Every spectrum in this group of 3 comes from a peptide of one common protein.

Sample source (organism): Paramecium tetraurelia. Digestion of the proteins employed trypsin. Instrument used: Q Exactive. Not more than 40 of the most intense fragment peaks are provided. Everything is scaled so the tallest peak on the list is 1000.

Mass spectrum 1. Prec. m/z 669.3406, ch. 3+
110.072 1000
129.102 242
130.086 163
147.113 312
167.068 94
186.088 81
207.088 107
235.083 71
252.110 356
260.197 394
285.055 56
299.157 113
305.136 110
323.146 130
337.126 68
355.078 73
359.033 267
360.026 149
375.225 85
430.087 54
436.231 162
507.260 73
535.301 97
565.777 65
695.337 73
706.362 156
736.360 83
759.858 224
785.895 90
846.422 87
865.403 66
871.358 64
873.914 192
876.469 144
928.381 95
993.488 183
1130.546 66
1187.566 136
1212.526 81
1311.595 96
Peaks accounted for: 110.072 [Imm-H], 260.197 [y2], 252.110 [b2], 147.113 [y1], 129.102 [y1-H2O], 759.858 [b14(2+)], 873.914 [b16(2+)], 993.488 [y8], 130.086 [y1-NH3], 436.231 [b4], 706.362 [b7], 876.469 [b9], 1187.566 [y10], 323.146 [b3], 305.136 [b3-H2O], 535.301 [b5], 785.895 [y14(2+)], 846.422 [y7], 375.225 [y3], 736.360 [y13(2+)], 186.088 [internal NA], 695.337 [b13(2+)], 235.083 [b2-NH3], 865.403 [b16-NH3(2+)], 1130.546 [y9], 565.777 [y9(2+)]
Putative peptide: HNAIVGNIGHFDNEIDIK, very high

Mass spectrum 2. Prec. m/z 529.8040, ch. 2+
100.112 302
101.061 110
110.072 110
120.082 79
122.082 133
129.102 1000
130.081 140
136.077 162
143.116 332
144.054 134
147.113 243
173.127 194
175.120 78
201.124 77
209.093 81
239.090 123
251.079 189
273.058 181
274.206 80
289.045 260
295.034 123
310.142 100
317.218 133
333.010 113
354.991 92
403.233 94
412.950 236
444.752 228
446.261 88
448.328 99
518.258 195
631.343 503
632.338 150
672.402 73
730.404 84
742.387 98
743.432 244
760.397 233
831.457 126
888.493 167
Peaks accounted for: 129.102 [y1-H2O], 143.116 [a2], 147.113 [y1], 760.397 [y6], 444.752 [y7(2+)], 888.493 [y7], 632.338 [y5], 317.218 [y3], 742.387 [b6], 446.261 [y4]
Putative peptide: GLKQWEGIK, very high

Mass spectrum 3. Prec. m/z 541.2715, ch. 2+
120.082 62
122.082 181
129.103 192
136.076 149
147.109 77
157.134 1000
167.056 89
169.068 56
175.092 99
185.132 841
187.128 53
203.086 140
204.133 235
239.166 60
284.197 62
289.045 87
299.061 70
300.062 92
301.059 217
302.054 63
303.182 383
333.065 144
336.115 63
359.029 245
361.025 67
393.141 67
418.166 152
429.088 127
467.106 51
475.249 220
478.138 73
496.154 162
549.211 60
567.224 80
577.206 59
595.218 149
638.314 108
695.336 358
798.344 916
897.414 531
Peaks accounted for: 157.134 [a2], 798.344 [y8], 897.414 [y9], 695.336 [y7], 204.133 [y2], 475.249 [y5], 129.103 [y1-H2O], 136.076 [Imm-Y], 203.086 [internal VC], 638.314 [y6], 175.092 [internal VC-CO], 393.141 [internal GYGD], 284.197 [b3]
Putative peptide: ALVCGYGDVGK, very high

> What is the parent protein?
Adenosylhomocysteinase (GSPATT00004317001, A0BCF6).

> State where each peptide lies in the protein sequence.
ALVCGYGDVGK (258-268), HNAIVGNIGHFDNEIDIK (334-351), GLKQWEGIK (352-360).

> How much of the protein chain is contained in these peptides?
38 of its 477 residues (8%).